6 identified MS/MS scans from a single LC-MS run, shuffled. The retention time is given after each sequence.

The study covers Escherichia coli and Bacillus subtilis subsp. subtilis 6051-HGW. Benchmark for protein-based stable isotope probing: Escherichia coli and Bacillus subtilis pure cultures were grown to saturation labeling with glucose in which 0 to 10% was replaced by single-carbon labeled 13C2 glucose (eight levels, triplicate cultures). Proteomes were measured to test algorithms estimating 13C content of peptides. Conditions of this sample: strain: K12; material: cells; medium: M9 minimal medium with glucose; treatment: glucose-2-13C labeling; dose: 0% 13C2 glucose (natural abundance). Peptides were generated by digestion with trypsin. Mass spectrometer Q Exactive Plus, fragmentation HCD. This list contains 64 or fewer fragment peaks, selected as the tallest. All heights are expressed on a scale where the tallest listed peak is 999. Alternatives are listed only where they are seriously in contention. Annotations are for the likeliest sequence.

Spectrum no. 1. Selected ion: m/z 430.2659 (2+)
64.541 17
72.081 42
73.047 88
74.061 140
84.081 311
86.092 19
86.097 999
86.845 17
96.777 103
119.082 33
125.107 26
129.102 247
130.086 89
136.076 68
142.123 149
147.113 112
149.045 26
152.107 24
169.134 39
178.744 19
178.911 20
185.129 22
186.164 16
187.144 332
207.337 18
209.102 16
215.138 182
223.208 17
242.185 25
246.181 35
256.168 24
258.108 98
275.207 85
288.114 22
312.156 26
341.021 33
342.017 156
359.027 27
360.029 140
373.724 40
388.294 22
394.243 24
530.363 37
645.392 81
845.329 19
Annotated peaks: immonium T 74.061; immonium K-NH3 84.081; immonium L/I 86.097; y1-H2O 129.102; y1-NH3 130.086; y1 147.113; int AI 185.129; a2 187.144; b2 215.138; int IK 242.185; int DAA 258.108; y2 275.207; b3-H2O 312.156; y7++ 373.724; y3 388.294; y5 530.363; y6 645.392
Candidate sequences:
1. LTDAAIKK, 99%
Recorded at 39.9 min

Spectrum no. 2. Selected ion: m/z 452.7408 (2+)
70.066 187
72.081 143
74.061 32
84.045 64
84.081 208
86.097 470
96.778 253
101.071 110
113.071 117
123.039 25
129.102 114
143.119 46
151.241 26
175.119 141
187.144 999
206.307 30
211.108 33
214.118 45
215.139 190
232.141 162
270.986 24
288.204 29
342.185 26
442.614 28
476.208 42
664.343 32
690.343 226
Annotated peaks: a1 74.061; immonium E-H2O 84.045; immonium L/I 86.097; y1 175.119; a2 187.144; b2 215.139; y2 232.141; y4 476.208; y6 690.343
Candidate sequences:
1. TITLEDGR, 98%
Recorded at 55.5 min

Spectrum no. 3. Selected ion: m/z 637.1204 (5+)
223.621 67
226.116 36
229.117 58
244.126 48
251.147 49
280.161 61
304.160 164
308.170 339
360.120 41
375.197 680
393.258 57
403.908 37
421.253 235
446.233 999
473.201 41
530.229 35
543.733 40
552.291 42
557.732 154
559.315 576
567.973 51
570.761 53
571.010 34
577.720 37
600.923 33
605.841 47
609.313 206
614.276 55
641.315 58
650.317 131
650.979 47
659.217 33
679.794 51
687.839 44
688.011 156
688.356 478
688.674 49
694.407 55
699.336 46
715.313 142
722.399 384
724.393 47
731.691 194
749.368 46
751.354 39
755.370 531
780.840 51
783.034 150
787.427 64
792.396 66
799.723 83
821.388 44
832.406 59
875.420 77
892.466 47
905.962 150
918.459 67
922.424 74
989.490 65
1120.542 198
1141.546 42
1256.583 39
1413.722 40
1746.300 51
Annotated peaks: y4++ 223.621; int VE 229.117; int HI 251.147; y5++ 280.161; y2 304.160; b3 308.170; y3 375.197; a4 393.258; b4 421.253; y4 446.233; b5 552.291; y5 559.315; b6 609.313; b19+++ 650.317; b20+++ 688.011; y6 688.356; a7 694.407; b7 722.399; b21+++ 731.691; b22+++ 755.370; y22+++ 783.034; y7 787.427; y8 918.459; y10 1120.542
Candidate sequences:
1. AVHIMGLLSAGGVHSHEDHIMAMVELAAER, 99%
Recorded at 126.4 min

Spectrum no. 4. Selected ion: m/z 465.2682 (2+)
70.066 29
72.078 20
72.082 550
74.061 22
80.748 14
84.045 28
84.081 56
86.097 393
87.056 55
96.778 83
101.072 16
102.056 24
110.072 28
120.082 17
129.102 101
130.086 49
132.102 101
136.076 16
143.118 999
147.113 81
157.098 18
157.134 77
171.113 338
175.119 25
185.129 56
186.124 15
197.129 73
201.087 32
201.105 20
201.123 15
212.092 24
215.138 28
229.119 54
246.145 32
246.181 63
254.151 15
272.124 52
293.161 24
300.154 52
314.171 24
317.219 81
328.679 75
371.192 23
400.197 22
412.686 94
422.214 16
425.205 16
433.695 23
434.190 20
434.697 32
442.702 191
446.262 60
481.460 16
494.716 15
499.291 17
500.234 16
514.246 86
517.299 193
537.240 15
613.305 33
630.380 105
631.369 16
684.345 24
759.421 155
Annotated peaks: immonium V 72.082; immonium E-H2O 84.045; immonium K-NH3 84.081; immonium L/I 86.097; immonium E 102.056; y1-H2O 129.102; y1-NH3 130.086; a2 143.118; y1 147.113; int IA-CO 157.134; b2 171.113; int IA 185.129; int AE 201.087; int VE-CO 201.123; int VE 229.119; y2 246.181; int AEA 272.124; b3 300.154; int EIA 314.171; y3 317.219; int AEAV 371.192; y4 446.262; y5-H2O 499.291; y5 517.299; y6 630.380; y7 759.421
Candidate sequences:
1. AVEIAEAVK, 99%
Recorded at 61.1 min

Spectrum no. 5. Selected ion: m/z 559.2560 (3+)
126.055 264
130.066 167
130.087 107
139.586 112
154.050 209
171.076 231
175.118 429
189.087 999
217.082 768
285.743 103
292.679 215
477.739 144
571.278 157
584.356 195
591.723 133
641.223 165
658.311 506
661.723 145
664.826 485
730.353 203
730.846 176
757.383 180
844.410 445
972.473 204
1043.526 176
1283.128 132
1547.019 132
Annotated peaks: y1 175.118; a2 189.087; b2 217.082; y8-H2O++ 477.739; y4 571.278; y5 658.311; y12++ 664.826; y13++ 730.353; y6 757.383; y7 844.410; y8 972.473
Candidate sequences:
1. SEMGDLAQSVSHMQR, 99%
Recorded at 107.7 min

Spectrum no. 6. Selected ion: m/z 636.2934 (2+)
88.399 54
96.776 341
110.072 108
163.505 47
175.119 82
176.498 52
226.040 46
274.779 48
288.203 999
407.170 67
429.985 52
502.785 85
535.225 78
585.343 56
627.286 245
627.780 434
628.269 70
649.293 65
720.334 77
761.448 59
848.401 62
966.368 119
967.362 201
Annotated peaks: immonium H 110.072; y1 175.119; y2 288.203; b4-NH3 407.170; b5-NH3 535.225; precursor-H2O++ 627.286; precursor-NH3++ 627.780; y5 649.293; y6 720.334; y7 848.401; b9-H2O 966.368; b9-NH3 967.362
Candidate sequences:
1. QGTHQAMDDIR, 99%
Recorded at 44.9 min